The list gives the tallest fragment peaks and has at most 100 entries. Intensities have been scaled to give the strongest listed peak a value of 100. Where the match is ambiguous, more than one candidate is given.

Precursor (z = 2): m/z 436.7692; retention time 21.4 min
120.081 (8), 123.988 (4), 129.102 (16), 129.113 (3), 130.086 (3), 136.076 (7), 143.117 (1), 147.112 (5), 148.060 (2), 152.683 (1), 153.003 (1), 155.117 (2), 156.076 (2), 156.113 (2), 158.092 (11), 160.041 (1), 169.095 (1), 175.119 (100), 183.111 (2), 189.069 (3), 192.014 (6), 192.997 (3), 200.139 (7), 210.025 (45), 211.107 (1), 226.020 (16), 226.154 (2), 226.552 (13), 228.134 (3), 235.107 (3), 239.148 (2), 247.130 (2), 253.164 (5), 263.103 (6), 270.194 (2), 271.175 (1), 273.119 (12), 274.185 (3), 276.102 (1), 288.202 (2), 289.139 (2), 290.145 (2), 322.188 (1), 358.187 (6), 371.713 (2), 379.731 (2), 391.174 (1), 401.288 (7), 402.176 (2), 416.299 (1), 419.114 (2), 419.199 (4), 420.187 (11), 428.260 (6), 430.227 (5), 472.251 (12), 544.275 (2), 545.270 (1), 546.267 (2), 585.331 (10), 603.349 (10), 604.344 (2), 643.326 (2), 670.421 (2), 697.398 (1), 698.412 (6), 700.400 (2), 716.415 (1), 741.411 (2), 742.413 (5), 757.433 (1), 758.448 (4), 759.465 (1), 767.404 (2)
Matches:
* IRSDIIR - 80%
Measured neutral mass: 871.524 Da
Assigned peaks:
- imm(R), 129.11
- y1-NH3, 158.09
- y1, 175.12
- b2-NH3, 253.16
- b2, 270.19
- y2-NH3, 271.18
- y2, 288.20
- y6-NH3++, 371.71
- y3, 401.29
- p-NH3++, 428.26
- b4, 472.25
- b5, 585.33
- y5, 603.35
- a6, 670.42
- b6, 698.41
- y6-NH3, 742.41

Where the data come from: The sample originates from Fervidobacterium changbaicum. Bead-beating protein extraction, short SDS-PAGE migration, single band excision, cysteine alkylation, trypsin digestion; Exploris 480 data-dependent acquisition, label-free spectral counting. Cleaved with trypsin. Run on Orbitrap Exploris 480.